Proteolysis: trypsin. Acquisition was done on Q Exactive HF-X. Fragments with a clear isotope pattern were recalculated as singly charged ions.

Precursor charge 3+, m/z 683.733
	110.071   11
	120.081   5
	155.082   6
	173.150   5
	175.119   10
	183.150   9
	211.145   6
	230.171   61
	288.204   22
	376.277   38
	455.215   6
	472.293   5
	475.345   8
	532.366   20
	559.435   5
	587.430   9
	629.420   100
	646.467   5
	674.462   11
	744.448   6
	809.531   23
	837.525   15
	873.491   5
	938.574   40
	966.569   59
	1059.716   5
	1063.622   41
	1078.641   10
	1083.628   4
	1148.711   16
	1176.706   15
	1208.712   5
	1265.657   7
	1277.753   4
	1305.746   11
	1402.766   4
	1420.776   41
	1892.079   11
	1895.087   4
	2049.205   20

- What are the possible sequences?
  [TMT6plex]-K[TMT6plex]SYEPLEDPGVK[TMT6plex]
Match probability: 0.99

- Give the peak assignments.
  155.082 = int PG, 183.150 = int PL-28, 211.145 = int PL, 230.171 = intact tag, 376.277 = y1, 455.215 = int PLED, 475.345 = y2, 532.366 = y3, 559.435 = a1, 587.430 = b1, 629.420 = y4, 646.467 = a2, 674.462 = b2, 744.448 = y5, 809.531 = a3, 837.525 = b3, 873.491 = y6, 938.574 = a4, 966.569 = b4, 1063.622 = b5, 1083.628 = y8, 1148.711 = a6, 1176.706 = b6, 1277.753 = a7, 1305.746 = b7, 1402.766 = b8-18, 1420.776 = b8

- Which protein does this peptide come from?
  Transaldolase (TALDO1, P37837), residues 204 to 215.

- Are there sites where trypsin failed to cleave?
  Missed cleavage count: 1; located after K1.

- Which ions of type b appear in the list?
  b1, b2, b3, b4, b5, b6, b7 and b8.